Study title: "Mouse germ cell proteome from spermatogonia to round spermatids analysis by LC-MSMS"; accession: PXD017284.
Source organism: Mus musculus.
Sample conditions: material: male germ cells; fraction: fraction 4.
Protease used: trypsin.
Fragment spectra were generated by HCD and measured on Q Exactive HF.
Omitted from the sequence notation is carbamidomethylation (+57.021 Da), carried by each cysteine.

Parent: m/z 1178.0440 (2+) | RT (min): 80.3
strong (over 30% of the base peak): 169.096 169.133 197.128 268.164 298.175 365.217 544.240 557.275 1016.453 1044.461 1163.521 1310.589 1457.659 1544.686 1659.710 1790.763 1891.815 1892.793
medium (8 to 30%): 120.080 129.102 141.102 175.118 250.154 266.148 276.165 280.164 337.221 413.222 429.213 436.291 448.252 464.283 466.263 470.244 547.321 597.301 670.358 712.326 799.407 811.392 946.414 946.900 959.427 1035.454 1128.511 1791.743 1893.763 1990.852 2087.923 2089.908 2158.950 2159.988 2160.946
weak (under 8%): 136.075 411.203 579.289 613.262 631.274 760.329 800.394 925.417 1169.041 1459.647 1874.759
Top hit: VPAPVTMDSFFFGCELSGHTR (confidence 99%)
Monoisotopic mass: 2354.0824 Da
Explained intensity: 86%
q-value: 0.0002
Organism: Mus musculus
Fragment matches:
y1	175.118
y2	276.165
y3	413.222
y4	470.244
y5	557.275
y6	670.358
y7	799.407
y8	959.427
y9	1016.453
y10	1163.521
y11	1310.589
y12	1457.659
y13	1544.686
y14	1659.710
y15	1790.763
y16	1891.815
y16 2+	946.414
y17	1990.852
y18	2087.923
y18 2+	1044.461
y19	2158.950
y20 2+	1128.511
b2	197.128
b3	268.164
b4	365.217
b5	464.283
b8	811.392
y16-NH3	1874.759
y18-H2O 2+	1035.454
b3-H2O	250.154
b6-H2O	547.321
a2	169.133
a4	337.221
a5	436.291
precursor-H2O 2+	1169.041
internal PA-CO	141.102
internal PA	169.096
internal PAP	266.148
internal PVT-H2O	280.164
internal PVT	298.175
internal PVTM	429.213
internal PAPVT	466.263
internal PVTMD	544.240
internal PAPVTM	597.301
internal PVTMDS	631.274
imm(F)	120.080